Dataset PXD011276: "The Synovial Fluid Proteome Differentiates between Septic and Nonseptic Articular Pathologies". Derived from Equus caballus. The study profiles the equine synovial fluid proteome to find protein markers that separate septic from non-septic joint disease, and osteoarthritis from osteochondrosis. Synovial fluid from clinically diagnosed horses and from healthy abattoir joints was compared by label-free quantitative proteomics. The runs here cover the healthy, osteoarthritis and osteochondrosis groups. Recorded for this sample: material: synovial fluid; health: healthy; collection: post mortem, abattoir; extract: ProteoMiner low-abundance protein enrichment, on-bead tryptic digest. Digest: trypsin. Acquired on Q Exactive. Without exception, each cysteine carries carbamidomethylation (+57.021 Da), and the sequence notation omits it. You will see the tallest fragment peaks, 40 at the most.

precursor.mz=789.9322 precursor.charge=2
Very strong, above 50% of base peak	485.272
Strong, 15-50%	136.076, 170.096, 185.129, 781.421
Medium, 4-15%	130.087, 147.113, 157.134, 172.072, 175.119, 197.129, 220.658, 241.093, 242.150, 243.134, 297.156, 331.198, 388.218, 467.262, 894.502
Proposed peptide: LANGSLELPAQPGPSK
Posterior probability: 90%
PTMs: none
Calculated monoisotopic mass: 1577.8413 Da
Error: +5.4 ppm
Matched intensity: 72%
Backbone bonds with an ion: 7 of 15
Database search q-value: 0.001
Organism: Equus caballus
Order not fixed by the main ion series: L1-A2, N3-E7, P9-Q11, P14-S15
Marked peaks:
147.11	y1
331.20	y3
388.22	y4
485.27	y5
781.42	y8
894.50	y9
185.13	b2
130.09	y1-NH3
467.26	y5-H2O
157.13	a2
172.07	int. NG
243.13	int. LE
297.16	int. PAQ